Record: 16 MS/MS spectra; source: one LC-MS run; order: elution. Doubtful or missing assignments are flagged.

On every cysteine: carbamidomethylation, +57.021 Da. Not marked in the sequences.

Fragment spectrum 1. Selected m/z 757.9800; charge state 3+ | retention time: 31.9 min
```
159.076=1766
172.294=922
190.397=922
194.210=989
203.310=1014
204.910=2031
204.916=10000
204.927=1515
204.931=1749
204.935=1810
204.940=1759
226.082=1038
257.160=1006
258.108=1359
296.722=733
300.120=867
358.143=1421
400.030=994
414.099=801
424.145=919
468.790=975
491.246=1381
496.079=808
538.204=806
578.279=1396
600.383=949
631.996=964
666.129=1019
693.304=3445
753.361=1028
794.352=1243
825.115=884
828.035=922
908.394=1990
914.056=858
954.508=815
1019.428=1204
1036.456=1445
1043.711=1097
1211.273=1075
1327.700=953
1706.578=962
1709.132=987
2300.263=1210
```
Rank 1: GTGDEPMETSTEQNTDSSEQK via the M+1 peak
Match confidence: 90%
Theoretical neutral mass: 2269.9128 Da | Bonds covered: 7 of 20 | Residues whose order the peaks leave open: G1-T2, G3-E12, S18-K21
Fragment ions: y4 491.246 | y5 578.279 | y6 693.304 | y7 794.352 | y8 908.394 | y9 1036.456 | b2 159.076 | y2-H2O 257.160 | y9-NH3 1019.428 | int. EPM 358.143

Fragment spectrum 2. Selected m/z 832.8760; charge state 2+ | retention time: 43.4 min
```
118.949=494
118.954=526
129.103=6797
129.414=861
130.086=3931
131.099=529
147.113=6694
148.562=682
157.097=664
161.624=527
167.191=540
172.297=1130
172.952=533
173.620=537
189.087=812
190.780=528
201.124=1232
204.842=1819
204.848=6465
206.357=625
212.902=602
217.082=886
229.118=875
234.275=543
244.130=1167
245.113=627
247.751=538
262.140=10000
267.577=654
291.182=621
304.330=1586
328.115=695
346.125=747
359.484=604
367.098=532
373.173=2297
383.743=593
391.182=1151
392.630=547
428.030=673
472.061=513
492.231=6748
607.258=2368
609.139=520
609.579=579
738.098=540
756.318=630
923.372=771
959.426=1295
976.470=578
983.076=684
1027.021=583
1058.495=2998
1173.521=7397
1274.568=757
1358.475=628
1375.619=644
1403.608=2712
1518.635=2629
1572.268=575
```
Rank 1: DLIRDECGVDTQ[Deamidated]DK
Match confidence: 99%
Theoretical neutral mass: 1663.7359 Da | Bonds covered: 8 of 13 | Residues whose order the peaks leave open: D1-L2, I3-E6, C7-G8
Fragment ions: y1 147.113 | y2 262.140 | y3 391.182 | y4 492.231 | y5 607.258 | y8 923.372 | b2 229.118 | b8 959.426 | b9 1058.495 | b10 1173.521 | b11 1274.568 | b12 1403.608 | b13 1518.635 | y1-H2O 129.103 | y1-NH3 130.086 | y2-H2O 244.130 | y2-NH3 245.113 | y3-H2O 373.173 | a2 201.124 | a12 1375.619 | int. GV 157.097 | int. DT-CO 189.087 | int. DT 217.082 | int. DTQ[Deamidated]-H2O 328.115 | int. DTQ[Deamidated] 346.125

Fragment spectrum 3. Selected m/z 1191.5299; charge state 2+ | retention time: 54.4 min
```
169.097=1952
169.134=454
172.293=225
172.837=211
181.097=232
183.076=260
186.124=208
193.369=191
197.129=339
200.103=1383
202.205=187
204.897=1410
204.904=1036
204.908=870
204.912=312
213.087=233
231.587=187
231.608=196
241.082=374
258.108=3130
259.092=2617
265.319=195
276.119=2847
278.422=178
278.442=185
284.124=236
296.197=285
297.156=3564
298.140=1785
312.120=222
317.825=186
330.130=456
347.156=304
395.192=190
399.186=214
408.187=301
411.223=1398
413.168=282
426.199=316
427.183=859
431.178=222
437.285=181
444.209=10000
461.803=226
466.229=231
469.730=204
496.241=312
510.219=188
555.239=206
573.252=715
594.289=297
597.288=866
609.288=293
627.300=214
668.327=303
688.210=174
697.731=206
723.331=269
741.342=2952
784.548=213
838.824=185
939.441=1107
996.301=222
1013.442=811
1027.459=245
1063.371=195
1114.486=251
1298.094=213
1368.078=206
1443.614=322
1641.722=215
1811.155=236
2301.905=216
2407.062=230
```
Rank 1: EAETPVVN[Deamidated]GEASEEPTPAEPAQE
Match confidence: 85%
Theoretical neutral mass: 2381.0394 Da | Bonds covered: 10 of 22 | Residues whose order the peaks leave open: E1-E3, P5-V6, V7-E10, A11-E14, P15-T16, P17-A18, Q22-E23
Fragment ions: y2 276.119 | y3 347.156 | y4 444.209 | y5 573.252 | y7 741.342 | y9 939.441 | b3 330.130 | b4 431.178 | b6 627.300 | b10 1027.459 | b14 1443.614 | b16 1641.722 | y2-H2O 258.108 | y2-NH3 259.092 | y4-H2O 426.199 | y4-NH3 427.183 | y5-H2O 555.239 | y7-H2O 723.331 | b2-H2O 183.076 | b3-H2O 312.120 | b4-H2O 413.168 | b5-H2O 510.219 | b6-H2O 609.288 | int. PA 169.097 | int. PV-CO 169.134 | int. PV 197.129 | int. AQ 200.103 | int. PVV 296.197 | int. PAQ 297.156 | int. PAE 298.140 | int. PAEP 395.192 | int. AETP 399.186 | int. PVVN[Deamidated] 411.223 | int. PAEPA 466.229 | int. PTPAE 496.241 | int. PAEPAQ 594.289 | int. PVVN[Deamidated]GE 597.288

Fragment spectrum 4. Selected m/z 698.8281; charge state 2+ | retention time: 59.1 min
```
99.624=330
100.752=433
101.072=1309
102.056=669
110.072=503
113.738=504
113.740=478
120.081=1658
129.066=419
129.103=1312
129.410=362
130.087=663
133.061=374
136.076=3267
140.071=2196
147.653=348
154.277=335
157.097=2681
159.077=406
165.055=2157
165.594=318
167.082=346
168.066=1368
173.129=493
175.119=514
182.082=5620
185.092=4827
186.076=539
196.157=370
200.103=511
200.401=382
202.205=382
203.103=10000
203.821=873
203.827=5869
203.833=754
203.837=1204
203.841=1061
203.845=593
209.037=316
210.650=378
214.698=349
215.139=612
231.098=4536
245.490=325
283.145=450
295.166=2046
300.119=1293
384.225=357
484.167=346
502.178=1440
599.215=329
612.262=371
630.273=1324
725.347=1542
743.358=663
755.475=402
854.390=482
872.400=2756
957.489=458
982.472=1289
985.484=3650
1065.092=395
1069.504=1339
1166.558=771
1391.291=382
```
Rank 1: TEPSDSDKLELY
Match confidence: 75%
Fragment ions: y1 182.082 | y2 295.166 | y8 982.472 | y9 1069.504 | y10 1166.558 | b2 231.098 | a2 203.103 | int. PSD 300.119 | int. PSDSD 502.178 | int. PSDSDK 630.273 | imm. E 102.056 | imm. Y 136.076

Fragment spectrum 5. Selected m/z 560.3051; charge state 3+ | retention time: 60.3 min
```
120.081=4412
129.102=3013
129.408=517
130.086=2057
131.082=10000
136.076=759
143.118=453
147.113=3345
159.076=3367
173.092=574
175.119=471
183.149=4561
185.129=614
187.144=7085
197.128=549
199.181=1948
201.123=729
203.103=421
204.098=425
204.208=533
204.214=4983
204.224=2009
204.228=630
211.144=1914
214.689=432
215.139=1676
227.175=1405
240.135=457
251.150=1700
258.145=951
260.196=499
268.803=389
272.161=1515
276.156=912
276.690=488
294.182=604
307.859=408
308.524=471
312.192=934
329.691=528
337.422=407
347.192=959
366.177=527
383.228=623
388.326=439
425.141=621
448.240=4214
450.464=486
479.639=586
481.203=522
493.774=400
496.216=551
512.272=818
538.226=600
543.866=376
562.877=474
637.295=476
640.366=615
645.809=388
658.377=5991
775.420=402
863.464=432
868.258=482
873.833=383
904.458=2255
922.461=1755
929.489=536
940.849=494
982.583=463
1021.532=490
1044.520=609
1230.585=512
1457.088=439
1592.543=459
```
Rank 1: SALILHDDGVPITAEK
Match confidence: 99%
Theoretical neutral mass: 1677.8938 Da | Bonds covered: 10 of 15 | Residues whose order the peaks leave open: S1-A2, I4-H6, D8-G9, P11-I12
Fragment ions: y1 147.113 | y2 276.156 | y3 347.192 | y4 448.240 | y6 658.377 | y6++ 329.691 | y9 929.489 | y10 1044.520 | b2 159.076 | b3 272.161 | b9 922.461 | b10 1021.532 | y1-H2O 129.102 | y1-NH3 130.086 | y2-H2O 258.145 | y6-H2O 640.366 | b9-H2O 904.458 | a2 131.082 | int. TA 173.092 | int. PI-CO 183.149 | int. AL 185.129 | int. IT-CO 187.144 | int. VP 197.128 | int. LI-CO 199.181 | int. PI 211.144 | int. IT 215.139 | int. LI 227.175 | int. LH 251.150 | int. PIT-H2O 294.182 | int. PIT 312.192 | int. LHD 366.177 | int. PITA 383.228 | int. HDDG 425.141 | int. LHDD 481.203 | int. PITAE 512.272

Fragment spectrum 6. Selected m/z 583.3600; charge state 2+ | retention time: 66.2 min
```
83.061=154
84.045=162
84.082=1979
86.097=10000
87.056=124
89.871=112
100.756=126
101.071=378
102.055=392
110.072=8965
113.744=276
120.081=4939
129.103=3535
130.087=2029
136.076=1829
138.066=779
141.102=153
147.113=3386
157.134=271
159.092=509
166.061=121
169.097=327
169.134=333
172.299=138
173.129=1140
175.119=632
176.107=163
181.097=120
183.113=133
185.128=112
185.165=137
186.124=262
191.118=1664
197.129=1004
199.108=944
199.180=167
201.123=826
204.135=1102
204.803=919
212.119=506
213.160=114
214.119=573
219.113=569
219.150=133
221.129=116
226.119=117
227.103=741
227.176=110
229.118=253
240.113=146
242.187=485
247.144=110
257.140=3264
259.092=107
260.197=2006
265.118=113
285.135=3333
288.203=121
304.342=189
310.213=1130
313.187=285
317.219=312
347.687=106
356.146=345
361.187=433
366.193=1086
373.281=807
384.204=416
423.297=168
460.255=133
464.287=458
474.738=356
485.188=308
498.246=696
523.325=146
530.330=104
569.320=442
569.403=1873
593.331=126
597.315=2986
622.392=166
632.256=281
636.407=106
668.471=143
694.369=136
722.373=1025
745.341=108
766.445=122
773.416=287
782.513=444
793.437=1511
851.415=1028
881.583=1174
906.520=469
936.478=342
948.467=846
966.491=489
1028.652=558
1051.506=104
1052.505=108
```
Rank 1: HFVNVPVILK
Match confidence: 75%
Fragment ions: y1 147.113 | y2 260.197 | y3 373.281 | y5 569.403 | y6 668.471 | y7 782.513 | y8 881.583 | y9 1028.652 | b2 285.135 | b3 384.204 | b4 498.246 | b5 597.315 | b6 694.369 | b6++ 347.687 | b7 793.437 | b8 906.520 | y1-H2O 129.103 | y1-NH3 130.087 | y2-H2O 242.187 | b3-H2O 366.193 | a2 257.140 | a5 569.320 | int. VP-CO 169.134 | int. VI-CO 185.165 | int. VN-CO 186.124 | int. VP 197.129 | int. IL-CO 199.180 | int. VI 213.160 | int. VN 214.119 | int. FV-CO 219.150 | int. IL 227.176 | int. FV 247.144 | int. PVI 310.213 | int. VNV 313.187 | int. FVN 361.187 | int. PVIL 423.297 | int. FVNV 460.255 | imm. K-NH3 84.082 | imm. L/I 86.097 | imm. N 87.056 | imm. H 110.072 | imm. F 120.081

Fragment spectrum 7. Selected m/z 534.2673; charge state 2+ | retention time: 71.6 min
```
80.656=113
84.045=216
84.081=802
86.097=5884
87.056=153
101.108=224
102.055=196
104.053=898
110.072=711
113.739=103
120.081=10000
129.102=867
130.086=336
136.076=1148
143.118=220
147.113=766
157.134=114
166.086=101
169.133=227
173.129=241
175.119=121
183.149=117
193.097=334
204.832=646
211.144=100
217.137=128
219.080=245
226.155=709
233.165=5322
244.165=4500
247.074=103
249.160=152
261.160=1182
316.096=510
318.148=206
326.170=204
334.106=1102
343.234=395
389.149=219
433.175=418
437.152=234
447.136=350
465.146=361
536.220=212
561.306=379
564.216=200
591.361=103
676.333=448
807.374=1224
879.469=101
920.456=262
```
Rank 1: FLMDSMVPK
Match confidence: 75%
Fragment ions: y1 147.113 | y2 244.165 | y3 343.234 | y5 561.306 | y6 676.333 | y7 807.374 | y8 920.456 | b2 261.160 | y1-H2O 129.102 | y1-NH3 130.086 | y2-H2O 226.155 | a2 233.165 | int. SM 219.080 | int. MD 247.074 | int. MDS-H2O 316.096 | int. SMV 318.148 | int. MDS 334.106 | int. DSMV 433.175 | int. MDSM 465.146 | imm. K-NH3 84.081 | imm. L/I 86.097 | imm. K 101.108 | imm. M 104.053 | imm. F 120.081

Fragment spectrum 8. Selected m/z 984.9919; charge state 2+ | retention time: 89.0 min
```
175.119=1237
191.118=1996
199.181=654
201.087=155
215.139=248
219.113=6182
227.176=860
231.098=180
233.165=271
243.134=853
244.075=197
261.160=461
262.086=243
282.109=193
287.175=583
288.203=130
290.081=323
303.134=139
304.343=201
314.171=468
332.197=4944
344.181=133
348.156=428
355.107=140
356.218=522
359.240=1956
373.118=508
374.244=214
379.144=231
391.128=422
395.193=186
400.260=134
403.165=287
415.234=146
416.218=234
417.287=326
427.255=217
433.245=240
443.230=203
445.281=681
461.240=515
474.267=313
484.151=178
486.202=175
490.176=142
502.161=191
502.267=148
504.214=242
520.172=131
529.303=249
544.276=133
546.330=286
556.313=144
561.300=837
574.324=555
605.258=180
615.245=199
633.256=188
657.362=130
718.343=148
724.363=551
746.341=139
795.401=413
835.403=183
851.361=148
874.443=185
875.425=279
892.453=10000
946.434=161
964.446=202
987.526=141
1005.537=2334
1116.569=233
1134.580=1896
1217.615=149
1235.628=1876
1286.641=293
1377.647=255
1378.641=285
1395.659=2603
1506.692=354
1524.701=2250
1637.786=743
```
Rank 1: AFLLECTELPAYSDAIR
Match confidence: 75%
Fragment ions: y1 175.119 | y2 288.203 | y3 359.240 | y4 474.267 | y5 561.300 | y6 724.363 | y7 795.401 | y8 892.453 | y9 1005.537 | y10 1134.580 | y11 1235.628 | y12 1395.659 | y13 1524.701 | y14 1637.786 | b2 219.113 | b3 332.197 | b4 445.281 | b5 574.324 | b7 835.403 | b8 964.446 | y5-NH3 544.276 | y8-H2O 874.443 | y8-NH3 875.425 | y9-H2O 987.526 | y10-H2O 1116.569 | y11-H2O 1217.615 | y12-H2O 1377.647 | y12-NH3 1378.641 | y13-H2O 1506.692 | b5-H2O 556.313 | b8-H2O 946.434 | a2 191.118 | a4 417.287 | a5 546.330 | int. LL-CO 199.181 | int. LE-CO 215.139 | int. LL 227.176 | int. TE 231.098 | int. FL-CO 233.165 | int. LE 243.134 | int. CT-H2O 244.075 | int. FL 261.160 | int. CT 262.086 | int. EC 290.081 | int. TEL 344.181 | int. LLE 356.218 | int. ECT-H2O 373.118 | int. FLL 374.244 | int. ECT 391.128 | int. LEC 403.165 | int. LECT 504.214 | int. ECTE 520.172 | int. PAYSDA 605.258

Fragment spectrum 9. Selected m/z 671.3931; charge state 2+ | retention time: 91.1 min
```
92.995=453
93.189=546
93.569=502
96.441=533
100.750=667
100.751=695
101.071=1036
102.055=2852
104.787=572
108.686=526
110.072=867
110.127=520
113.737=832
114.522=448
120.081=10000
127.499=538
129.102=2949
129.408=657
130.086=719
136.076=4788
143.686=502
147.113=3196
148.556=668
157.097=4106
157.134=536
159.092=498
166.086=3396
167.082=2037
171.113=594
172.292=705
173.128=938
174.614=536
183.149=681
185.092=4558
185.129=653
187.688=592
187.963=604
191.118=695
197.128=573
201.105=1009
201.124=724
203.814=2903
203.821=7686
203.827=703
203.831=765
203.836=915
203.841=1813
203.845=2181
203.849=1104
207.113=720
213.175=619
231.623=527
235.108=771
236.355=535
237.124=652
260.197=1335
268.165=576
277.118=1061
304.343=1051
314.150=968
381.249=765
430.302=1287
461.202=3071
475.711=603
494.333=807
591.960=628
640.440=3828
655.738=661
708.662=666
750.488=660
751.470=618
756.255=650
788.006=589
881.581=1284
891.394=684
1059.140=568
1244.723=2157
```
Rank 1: PSFEIQPLGLLK
Match confidence: 99%
Theoretical neutral mass: 1340.7704 Da | Bonds covered: 7 of 11 | Residues whose order the peaks leave open: F3-E4, I5-Q6, P7-L8, G9-L10
Fragment ions: y1 147.113 | y2 260.197 | y4 430.302 | y6 640.440 | y8 881.581 | y11 1244.723 | b2 185.092 | b4 461.202 | y1-H2O 129.102 | y1-NH3 130.086 | y7-NH3 751.470 | b2-H2O 167.082 | b3-H2O 314.150 | a2 157.097 | int. PLG 268.165 | int. PLGL 381.249 | int. PLGLL 494.333 | imm. Q 101.071 | imm. E 102.055 | imm. F 120.081

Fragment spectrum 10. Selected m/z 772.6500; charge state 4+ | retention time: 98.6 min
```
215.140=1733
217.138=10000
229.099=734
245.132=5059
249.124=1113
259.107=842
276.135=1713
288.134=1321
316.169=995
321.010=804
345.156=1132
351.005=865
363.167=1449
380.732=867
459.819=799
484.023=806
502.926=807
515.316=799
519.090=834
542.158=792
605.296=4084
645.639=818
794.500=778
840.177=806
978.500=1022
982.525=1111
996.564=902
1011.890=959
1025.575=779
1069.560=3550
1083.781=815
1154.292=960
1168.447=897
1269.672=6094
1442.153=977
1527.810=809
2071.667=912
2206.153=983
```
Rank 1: LMASFTPFLTEHTYQALRPYIPETMK via the M+2 peak
Match confidence: 60%
Fragment ions: y5 605.296 | y8 978.500 | b2 245.132 | b3 316.169 | a2 217.138 | int. YQA 363.167

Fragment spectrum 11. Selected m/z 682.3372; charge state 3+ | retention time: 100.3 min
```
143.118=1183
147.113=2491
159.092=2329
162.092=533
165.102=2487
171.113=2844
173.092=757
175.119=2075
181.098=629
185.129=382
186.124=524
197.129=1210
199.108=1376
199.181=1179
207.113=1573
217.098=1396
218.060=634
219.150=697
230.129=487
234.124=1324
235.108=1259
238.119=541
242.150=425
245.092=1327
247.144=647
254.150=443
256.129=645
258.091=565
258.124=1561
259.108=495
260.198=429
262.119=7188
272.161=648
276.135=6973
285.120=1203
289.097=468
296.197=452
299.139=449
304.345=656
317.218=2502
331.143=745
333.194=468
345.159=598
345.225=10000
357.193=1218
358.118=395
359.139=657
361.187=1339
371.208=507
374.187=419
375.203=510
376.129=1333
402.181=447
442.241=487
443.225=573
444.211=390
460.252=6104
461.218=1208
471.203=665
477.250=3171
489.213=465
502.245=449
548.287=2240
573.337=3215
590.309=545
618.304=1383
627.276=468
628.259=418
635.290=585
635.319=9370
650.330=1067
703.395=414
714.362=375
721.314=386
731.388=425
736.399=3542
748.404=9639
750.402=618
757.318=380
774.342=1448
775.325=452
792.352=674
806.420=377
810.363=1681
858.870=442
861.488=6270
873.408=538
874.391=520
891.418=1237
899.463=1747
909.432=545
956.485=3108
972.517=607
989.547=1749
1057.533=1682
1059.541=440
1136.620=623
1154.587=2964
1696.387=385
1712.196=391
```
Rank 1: FNVWALCPTGYYLN[Deamidated]GLR
Match confidence: 99%
Theoretical neutral mass: 2043.9877 Da | Bonds covered: 13 of 16 | Residues whose order the peaks leave open: F1-N2, W4-A5, G15-L16
Fragment ions: y1 175.119 | y3 345.225 | y4 460.252 | y5 573.337 | y6 736.399 | y7 899.463 | y8 956.485 | y9 1057.533 | y10 1154.587 | b2 262.119 | b3 361.187 | b5 618.304 | b6 731.388 | b7 891.418 | y4-H2O 442.241 | y4-NH3 443.225 | b2-NH3 245.092 | b7-H2O 873.408 | b7-NH3 874.391 | a2 234.124 | a3 333.194 | a5 590.309 | a6 703.395 | int. PTG-H2O 238.119 | int. PTG 256.129 | int. ALC 345.159 | int. VWA 357.193 | int. CPT 359.139 | int. WAL 371.208 | imm. W 159.092

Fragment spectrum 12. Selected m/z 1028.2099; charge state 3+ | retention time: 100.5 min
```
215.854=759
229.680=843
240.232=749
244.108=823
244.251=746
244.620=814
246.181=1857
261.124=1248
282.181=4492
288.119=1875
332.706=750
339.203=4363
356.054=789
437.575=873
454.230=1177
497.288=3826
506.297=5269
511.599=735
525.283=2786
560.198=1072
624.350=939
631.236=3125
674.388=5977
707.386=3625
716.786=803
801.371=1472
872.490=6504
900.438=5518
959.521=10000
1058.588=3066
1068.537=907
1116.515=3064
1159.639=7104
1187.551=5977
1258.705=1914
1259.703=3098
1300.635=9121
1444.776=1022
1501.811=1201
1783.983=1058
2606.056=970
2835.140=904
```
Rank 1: MFNHLSAVSEAIPALGWVTVSPTPAPYVK
Match confidence: 99%
Theoretical neutral mass: 3081.5998 Da | Bonds covered: 15 of 28 | Residues whose order the peaks leave open: M1-A7, S9-E10, P13-L15, P22-T23, P24-A25, P26-Y27, V28-K29
Fragment ions: y2 246.181 | y4 506.297 | y6 674.388 | y8 872.490 | y9 959.521 | y10 1058.588 | y11 1159.639 | y12 1258.705 | y13 1444.776 | y14 1501.811 | b7 801.371 | b8 900.438 | b10 1116.515 | b11 1187.551 | b12 1300.635 | int. GW 244.108 | int. PY 261.124 | int. AIP 282.181 | int. SEA 288.119 | int. PALG 339.203 | int. PALGW 525.283 | int. PALGWV 624.350

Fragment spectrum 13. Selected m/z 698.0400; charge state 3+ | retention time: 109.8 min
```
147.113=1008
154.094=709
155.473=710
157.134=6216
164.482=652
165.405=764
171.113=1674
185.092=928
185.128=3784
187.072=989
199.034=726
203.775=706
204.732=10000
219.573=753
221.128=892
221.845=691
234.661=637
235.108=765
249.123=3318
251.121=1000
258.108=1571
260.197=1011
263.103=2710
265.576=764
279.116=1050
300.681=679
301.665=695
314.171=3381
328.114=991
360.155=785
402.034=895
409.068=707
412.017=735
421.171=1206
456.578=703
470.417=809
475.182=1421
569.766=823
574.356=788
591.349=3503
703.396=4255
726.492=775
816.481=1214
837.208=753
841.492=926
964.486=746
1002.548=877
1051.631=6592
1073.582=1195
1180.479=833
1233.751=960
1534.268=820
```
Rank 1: ALEIYEQVAADAIENSLLK via the M+2 peak
Match confidence: 98%
Theoretical neutral mass: 2089.0943 Da | Bonds covered: 9 of 18 | Residues whose order the peaks leave open: A1-L2, I4-A9, D11-A12, N15-L17
Fragment ions: y1 147.113 | y2 260.197 | y5 574.356 | y6 703.396 | y7 816.481 | y9 1002.548 | y10 1073.582 | b2 185.128 | b3 314.171 | a2 157.134 | int. AAD 258.108 | int. YEQ 421.171

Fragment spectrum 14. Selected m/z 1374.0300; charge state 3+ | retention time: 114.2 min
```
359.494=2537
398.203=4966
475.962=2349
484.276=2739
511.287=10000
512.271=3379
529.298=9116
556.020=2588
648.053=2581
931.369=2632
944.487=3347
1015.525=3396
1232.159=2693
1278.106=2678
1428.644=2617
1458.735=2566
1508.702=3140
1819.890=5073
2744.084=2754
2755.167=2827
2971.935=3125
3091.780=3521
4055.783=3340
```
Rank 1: SITNLLTPCYSGGKPSGALGPINPTIESNYAFLQDFFK via the M+2 peak
Match confidence: 60%
Fragment ions: y7 944.487 | y8 1015.525 | y12 1508.702 | y15 1819.890 | b5 529.298 | b4-H2O 398.203 | b5-H2O 511.287 | b5-NH3 512.271

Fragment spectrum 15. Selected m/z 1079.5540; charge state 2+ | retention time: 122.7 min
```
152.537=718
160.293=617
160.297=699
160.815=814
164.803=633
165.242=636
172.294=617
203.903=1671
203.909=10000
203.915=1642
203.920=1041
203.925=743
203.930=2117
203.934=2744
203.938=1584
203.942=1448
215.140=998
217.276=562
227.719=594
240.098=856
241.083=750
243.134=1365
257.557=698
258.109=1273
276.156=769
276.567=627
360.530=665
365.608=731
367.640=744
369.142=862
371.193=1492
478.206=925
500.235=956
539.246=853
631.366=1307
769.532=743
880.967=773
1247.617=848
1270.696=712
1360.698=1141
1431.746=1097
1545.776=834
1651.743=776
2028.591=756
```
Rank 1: unknown

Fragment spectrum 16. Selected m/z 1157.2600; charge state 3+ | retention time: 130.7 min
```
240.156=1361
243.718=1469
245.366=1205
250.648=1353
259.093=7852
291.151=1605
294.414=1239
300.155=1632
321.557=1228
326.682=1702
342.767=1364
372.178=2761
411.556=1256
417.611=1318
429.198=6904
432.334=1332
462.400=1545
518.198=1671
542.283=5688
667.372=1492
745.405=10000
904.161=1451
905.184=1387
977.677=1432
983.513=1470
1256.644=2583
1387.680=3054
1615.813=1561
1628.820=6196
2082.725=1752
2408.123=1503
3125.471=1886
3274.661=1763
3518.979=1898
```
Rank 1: GIEEILDN[Deamidated]EGTTTGAIILGALMTTATHPLTCVR
Match confidence: 65%
Other candidates: GIEEILDNEGTTTGAIILGALMTTATHPLTCVR via the M+1 peak [25%]
Fragment ions, assuming the first: y6 745.405 | y8 983.513 | y11 1256.644 | y12 1387.680 | y15 1628.820 | b3 300.155 | b4 429.198 | b5 542.283 | int. EE 259.093 | int. IEE 372.178

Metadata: Protein cleavage by trypsin. The data come from Q Exactive.